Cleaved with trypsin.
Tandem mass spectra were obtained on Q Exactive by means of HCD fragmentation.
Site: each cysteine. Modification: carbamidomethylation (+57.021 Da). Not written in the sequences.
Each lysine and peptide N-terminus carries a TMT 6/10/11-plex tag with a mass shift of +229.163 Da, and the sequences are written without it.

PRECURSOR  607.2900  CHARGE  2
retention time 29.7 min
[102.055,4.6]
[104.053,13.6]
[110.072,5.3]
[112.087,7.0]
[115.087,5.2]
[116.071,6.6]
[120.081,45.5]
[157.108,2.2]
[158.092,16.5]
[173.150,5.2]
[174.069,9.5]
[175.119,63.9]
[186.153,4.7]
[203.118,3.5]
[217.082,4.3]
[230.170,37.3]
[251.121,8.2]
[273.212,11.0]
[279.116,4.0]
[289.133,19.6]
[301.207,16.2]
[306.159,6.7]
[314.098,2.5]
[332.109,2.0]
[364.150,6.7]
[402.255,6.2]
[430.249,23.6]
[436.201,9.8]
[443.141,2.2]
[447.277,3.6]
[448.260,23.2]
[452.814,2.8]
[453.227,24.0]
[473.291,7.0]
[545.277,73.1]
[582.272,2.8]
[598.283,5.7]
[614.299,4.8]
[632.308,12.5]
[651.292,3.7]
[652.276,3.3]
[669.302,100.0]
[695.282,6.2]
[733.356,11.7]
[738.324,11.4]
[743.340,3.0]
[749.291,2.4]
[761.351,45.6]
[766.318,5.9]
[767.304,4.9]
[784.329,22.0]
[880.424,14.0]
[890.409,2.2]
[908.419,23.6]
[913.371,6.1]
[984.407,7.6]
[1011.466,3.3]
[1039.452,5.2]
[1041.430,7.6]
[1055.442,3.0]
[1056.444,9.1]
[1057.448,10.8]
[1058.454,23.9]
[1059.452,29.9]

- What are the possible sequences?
  AEN[+0.9840]SEFMR
Probability: 99%
Competing matches: none

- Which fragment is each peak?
  102.055: immonium E, 104.053: immonium M, 112.087: immonium R-NH3, 120.081: immonium F, 157.108: y1-H2O, 158.092: y1-NH3, 175.119: y1, 217.082: internal SE, 230.170: cleaved tag, 251.121: internal FM-CO, 273.212: a1, 279.116: internal FM, 289.133: y2-NH3, 301.207: b1, 306.159: y2, 314.098: internal EN[+0.9840]S-H2O, 332.109: internal EN[+0.9840]S, 364.150: internal SEF, 402.255: a2, 430.249: b2, 436.201: y3-NH3, 453.227: y3, 545.277: b3, 582.272: y4, 598.283: precursor-H2O(2+), 614.299: b4-H2O, 632.308: b4, 651.292: y5-H2O, 652.276: y5-NH3, 669.302: y5, 733.356: a5, 743.340: b5-H2O, 761.351: b5, 766.318: y6-H2O, 767.304: y6-NH3, 784.329: y6, 880.424: a6, 890.409: b6-H2O, 908.419: b6, 913.371: y7, 1011.466: a7, 1039.452: b7

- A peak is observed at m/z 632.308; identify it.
  At m/z 632.308: b4, corresponding to the first 4 residues (AENS), charge 1+.